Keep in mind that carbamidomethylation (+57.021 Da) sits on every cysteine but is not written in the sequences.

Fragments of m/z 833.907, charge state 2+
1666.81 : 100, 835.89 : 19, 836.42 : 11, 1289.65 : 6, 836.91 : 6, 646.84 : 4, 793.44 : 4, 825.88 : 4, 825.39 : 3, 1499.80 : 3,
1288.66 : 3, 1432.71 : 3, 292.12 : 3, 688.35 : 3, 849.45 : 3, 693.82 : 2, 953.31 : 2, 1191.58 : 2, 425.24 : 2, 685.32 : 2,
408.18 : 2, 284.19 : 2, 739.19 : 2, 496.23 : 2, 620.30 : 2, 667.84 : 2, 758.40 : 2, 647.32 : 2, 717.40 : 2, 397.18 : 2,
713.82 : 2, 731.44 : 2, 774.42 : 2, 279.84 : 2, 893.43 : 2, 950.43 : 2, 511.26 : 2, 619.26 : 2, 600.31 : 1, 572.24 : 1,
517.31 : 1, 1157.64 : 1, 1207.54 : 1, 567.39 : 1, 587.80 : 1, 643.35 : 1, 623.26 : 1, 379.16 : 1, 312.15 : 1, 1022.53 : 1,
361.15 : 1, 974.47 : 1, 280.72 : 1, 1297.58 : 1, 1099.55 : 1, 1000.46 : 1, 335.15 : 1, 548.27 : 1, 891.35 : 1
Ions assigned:
* 517.31 = y4
* 731.44 = y5 +K(hib)
* 1191.58 = y8 +WCN
* 1288.66 = y9 +P
* 688.35 = y10++ +S
* 1432.71 = y11 +G
* 379.16 = b4
* 587.80 = y8-NH3++
* 361.15 = b4-H2O
* 825.39 = prec-NH3++
* 1666.81 = prec
Sequence: AYGSPWCNK(hib)QITR
Chance of being right: 40%
Not ruled out: other (confidence 60%)
Observed mass: 1665.799 Da

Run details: The sample derives from Mus musculus. Experimental condition: material: kidney. The peptides come from proteins digested with trypsin. The mass spectrometer used for acquisition was timsTOF Pro. Where isotope peaks gave a fragment's charge, it was converted to its singly charged m/z.